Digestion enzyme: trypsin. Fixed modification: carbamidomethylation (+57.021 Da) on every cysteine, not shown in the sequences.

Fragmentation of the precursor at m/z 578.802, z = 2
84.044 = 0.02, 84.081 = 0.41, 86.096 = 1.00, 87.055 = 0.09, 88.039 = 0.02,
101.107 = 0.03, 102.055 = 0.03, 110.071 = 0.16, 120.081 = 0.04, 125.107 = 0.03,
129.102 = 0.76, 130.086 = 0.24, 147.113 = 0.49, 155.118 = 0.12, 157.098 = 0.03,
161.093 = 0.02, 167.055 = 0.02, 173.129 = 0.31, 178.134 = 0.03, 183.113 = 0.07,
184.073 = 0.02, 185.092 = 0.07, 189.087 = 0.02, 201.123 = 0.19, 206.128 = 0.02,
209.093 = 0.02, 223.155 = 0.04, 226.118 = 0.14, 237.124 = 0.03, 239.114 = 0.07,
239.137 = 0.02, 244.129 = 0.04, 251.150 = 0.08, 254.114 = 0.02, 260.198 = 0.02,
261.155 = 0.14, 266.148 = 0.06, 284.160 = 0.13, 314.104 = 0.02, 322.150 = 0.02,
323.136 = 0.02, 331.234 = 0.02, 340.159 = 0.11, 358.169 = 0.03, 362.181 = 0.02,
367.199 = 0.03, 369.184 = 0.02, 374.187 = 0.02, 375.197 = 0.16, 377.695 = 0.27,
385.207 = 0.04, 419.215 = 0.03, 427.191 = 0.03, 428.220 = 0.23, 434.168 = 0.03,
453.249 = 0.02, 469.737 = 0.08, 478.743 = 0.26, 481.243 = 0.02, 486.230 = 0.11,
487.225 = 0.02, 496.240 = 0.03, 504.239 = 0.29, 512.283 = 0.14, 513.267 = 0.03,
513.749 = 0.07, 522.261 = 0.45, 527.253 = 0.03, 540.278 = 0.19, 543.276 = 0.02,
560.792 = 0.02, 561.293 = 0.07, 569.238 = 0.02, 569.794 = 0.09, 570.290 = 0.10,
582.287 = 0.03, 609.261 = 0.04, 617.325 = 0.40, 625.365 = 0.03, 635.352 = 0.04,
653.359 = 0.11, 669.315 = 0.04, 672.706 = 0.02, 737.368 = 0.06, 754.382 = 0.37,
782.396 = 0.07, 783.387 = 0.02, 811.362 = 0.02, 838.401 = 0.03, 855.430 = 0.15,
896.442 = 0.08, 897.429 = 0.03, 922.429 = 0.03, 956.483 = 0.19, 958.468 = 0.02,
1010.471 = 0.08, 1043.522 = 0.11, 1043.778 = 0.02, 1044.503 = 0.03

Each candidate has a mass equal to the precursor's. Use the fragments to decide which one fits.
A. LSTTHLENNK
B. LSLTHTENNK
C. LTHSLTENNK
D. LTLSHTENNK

Final answer: A, LSTTHLENNK.

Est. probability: 0.99
Assigned peaks: imm E-H2O (84.044); imm K-NH3 (84.081); imm L/I (86.096); imm N (87.055); imm K (101.107); imm E (102.055); imm H (110.071); y1-H2O (129.102); y1-NH3 (130.086); y1 (147.113); internal ST-CO (161.093); a2 (173.129); b2-H2O (183.113); internal ST (189.087); b2 (201.123); internal HL-CO (223.155); internal TH (239.114); y2-NH3 (244.129); internal HL (251.150); y2 (261.155); b3-H2O (284.160); internal TTH-H2O (322.150); internal TTH (340.159); y3-NH3 (358.169); y6-NH3²⁺ (369.184); y3 (375.197); y6²⁺ (377.695); b4-H2O (385.207); y7-H2O²⁺ (419.215); internal STTH (427.191); y7²⁺ (428.220); y8-H2O²⁺ (469.737); y8²⁺ (478.743); internal THLE (481.243); y4-H2O (486.230); y4 (504.239); a5 (512.283); y9-NH3²⁺ (513.749); y9²⁺ (522.261); b5 (540.278); precursor-H2O²⁺ (569.794); precursor-NH3²⁺ (570.290); y5 (617.325); a6 (625.365); b6-H2O (635.352); b6 (653.359); y6-NH3 (737.368); y6 (754.382); b7 (782.396); y7-NH3 (838.401); y7 (855.430); b8 (896.442); y8 (956.483); y9 (1043.522)